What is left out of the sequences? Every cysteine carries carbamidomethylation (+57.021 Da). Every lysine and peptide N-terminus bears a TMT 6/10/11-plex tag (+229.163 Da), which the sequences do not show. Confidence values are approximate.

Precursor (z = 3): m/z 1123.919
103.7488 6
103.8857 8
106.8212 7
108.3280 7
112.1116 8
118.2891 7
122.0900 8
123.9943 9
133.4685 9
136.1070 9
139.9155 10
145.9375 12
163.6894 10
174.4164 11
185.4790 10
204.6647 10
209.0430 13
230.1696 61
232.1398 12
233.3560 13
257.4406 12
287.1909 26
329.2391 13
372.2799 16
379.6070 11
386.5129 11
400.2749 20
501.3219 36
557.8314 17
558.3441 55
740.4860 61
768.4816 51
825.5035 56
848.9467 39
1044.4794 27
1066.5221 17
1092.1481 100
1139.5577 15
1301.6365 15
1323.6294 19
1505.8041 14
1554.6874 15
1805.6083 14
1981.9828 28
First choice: unidentified

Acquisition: The sample was taken from Mus musculus. Recorded for this sample: strain: C57BL/6J; genotype: wild type. Digested with trypsin. Data were collected on Orbitrap Fusion Lumos.